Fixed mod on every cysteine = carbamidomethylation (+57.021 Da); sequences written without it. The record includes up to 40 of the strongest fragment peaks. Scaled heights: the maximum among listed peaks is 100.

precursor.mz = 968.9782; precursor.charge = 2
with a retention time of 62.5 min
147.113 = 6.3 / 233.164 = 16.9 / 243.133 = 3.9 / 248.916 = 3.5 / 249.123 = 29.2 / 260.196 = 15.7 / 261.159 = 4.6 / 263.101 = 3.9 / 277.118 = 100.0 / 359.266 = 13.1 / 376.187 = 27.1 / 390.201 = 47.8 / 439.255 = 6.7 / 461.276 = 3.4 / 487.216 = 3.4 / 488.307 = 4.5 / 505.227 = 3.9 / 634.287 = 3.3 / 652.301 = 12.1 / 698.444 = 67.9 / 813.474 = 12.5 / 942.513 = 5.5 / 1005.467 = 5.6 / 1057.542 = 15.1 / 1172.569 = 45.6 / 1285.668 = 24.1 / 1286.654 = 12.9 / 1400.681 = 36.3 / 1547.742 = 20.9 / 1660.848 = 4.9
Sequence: FELFDIDDEDPLEVLK
Assignment confidence: 99%
Also possible: none in contention
Formula: C89H133N17O31 | Calculated monoisotopic mass: 1935.9353 Da | Precursor error: +3.4 ppm | Intensity explained: 95% | Cleavages seen: 13 of 15 | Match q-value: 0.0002 | Measured neutral mass: 1935.942 Da
Interpreted peaks:
147.113,y1
233.164,int LF-CO
243.133,int EL
249.123,a2
260.196,y2
261.159,int LF
263.101,int FD
277.118,b2
359.266,y3
376.187,int LFD
390.201,b3
439.255,int PLEV
488.307,y4
505.227,int ELFD
634.287,b5-H2O
652.301,b5
698.444,y6
813.474,y7
942.513,y8
1057.542,y9
1172.569,y10
1285.668,y11
1400.681,y12
1547.742,y13
1660.848,y14

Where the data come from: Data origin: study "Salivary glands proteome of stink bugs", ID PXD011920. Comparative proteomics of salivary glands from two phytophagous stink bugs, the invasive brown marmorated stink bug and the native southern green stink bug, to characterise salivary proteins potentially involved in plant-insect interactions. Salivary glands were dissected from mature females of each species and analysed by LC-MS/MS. Sample details: material: salivary glands (mature females); extract: soluble protein, trypsin digest. Protein digestion was performed with trypsin. For these measurements the instrument was Q Exactive Plus.